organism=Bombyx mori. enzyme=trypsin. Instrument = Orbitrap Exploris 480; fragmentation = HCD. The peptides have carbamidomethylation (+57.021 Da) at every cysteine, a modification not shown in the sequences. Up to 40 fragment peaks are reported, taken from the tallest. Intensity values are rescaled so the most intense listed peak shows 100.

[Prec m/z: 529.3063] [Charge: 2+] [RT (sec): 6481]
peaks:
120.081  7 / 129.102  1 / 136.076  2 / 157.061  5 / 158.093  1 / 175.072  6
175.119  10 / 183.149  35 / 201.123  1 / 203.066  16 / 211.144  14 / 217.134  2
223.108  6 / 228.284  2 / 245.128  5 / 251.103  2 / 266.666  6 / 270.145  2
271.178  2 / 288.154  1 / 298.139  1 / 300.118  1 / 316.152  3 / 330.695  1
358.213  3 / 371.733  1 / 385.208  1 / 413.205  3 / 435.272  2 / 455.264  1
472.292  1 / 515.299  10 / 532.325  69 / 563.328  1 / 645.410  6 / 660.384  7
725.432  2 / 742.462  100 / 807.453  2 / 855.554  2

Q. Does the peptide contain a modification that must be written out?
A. None.

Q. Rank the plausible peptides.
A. SDIPIPFLR [confident]

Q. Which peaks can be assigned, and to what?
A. 120.081 is F immonium | 158.093 is y1-NH3 | 175.072 is a2 | 175.119 is y1 | 183.149 is internal-IP-CO | 203.066 is b2 | 211.144 is internal-IP | 217.134 is internal-PF-CO | 245.128 is internal-PF | 266.666 is y4(2+) | 271.178 is y2-NH3 | 288.154 is a3 | 298.139 is b3-H2O | 316.152 is b3 | 358.213 is internal-IPF | 371.733 is y6(2+) | 385.208 is a4 | 413.205 is b4 | 435.272 is y3 | 455.264 is internal-PIPF | 515.299 is y4-NH3 | 532.325 is y4 | 645.410 is y5 | 725.432 is y6-NH3 | 742.462 is y6 | 855.554 is y7